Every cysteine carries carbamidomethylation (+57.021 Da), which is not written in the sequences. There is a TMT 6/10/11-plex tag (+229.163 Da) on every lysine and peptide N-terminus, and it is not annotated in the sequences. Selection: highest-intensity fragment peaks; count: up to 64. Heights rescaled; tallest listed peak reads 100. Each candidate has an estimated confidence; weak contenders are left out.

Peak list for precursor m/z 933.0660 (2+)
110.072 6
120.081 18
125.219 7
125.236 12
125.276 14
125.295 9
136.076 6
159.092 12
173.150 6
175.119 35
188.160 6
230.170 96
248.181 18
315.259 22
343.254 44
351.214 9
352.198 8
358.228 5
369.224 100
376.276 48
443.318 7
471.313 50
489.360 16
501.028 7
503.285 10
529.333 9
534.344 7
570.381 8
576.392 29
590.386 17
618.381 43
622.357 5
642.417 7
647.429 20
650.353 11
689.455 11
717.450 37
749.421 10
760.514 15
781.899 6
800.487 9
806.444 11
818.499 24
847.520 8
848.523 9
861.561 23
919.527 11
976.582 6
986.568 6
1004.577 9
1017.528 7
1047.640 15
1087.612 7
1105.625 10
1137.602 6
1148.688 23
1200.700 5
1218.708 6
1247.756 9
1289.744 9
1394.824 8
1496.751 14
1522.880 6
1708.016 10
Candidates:
* LQFVTWTLASLK - 0.99
Bonds covered: 11 of 11
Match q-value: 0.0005
Annotated peaks: 230.170 tag ion; 471.313 b2; 376.276 y1; 343.254 b1; 618.381 b3; 717.450 b4; 576.392 y3; 818.499 b5; 861.561 y6; 1148.688 y8; 315.259 a1; 647.429 y4; 120.081 imm F; 590.386 a3; 489.360 y2; 1047.640 y7; 760.514 y5; 159.092 imm W; 689.455 a4; 1105.625 b7; 1247.756 y9; 800.487 b5-18; 1289.744 b9; 1004.577 b6; 1394.824 y10; 1087.612 b7-18; 443.318 a2; 1522.880 y11; 976.582 a6; 986.568 b6-18; 1218.708 b8; 1200.700 b8-18

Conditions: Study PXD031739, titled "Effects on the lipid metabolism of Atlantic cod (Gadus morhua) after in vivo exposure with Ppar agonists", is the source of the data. The sample material stems from Gadus morhua. Recorded for this sample: material: liver. The protein sample was treated with trypsin for digestion. Spectra from Q Exactive, fragmentation method HCD.